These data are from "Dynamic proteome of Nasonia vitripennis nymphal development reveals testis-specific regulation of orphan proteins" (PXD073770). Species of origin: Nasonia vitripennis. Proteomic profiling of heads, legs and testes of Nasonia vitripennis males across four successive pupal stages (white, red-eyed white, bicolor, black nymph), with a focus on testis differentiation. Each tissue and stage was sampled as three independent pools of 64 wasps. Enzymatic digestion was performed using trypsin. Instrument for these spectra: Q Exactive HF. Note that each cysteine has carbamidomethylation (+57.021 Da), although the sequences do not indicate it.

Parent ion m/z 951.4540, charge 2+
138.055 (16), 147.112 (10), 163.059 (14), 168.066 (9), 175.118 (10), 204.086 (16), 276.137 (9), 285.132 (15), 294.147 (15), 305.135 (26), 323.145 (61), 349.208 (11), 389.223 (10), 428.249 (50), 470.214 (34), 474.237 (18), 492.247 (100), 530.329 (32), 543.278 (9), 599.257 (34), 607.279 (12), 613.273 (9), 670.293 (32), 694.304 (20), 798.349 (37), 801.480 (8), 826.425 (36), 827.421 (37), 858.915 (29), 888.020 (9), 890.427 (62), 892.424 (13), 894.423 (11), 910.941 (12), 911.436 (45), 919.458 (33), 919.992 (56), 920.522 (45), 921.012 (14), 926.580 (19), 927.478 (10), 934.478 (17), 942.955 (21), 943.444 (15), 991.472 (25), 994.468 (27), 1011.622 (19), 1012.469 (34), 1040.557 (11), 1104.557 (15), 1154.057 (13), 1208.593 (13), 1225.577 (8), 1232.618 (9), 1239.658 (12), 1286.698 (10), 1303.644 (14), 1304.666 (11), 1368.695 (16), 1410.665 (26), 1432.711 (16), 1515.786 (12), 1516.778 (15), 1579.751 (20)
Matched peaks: y4+ 492.25; y8+ 890.43; b3+ 323.15; y4-CH4SO+ 428.25; b8+ 911.44; b7+ 798.35; y8-CH4SO+ 826.43; b9+ 1012.47; b5+ 599.26; b4+ 470.21; precursor-CH4SO++ 919.46; b6+ 670.29; y15++ 858.92; b9-H2O+ 994.47; b13+ 1410.67; b3-H2O+ 305.14; y9+ 991.47; y6+ 694.30; y14+ 1579.75; y4-H2O+ 474.24; y13-CH4SO+ 1368.70; y13+ 1432.71; y2+ 294.15; y10+ 1104.56; int HF 285.13; y12+ 1303.64; b11+ 1208.59; y5+ 607.28; y12-CH4SO+ 1239.66; y10-CH4SO+ 1040.56; y16++ 894.42; y9-CH4SO+ 927.48; y1+ 147.11; y2-H2O+ 276.14; y11+ 1232.62; y5-CH4SO+ 543.28
Candidates, best first:
#1 NAHFEAQLTPVSDPTM[Oxidation]K (confidence 99%)
PTMs: oxidation on M16
Chemical formula: C82H128N22O28S
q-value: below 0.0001
Observed mass: 1900.893 Da
Order taken from the database: P10-V11, P14-T15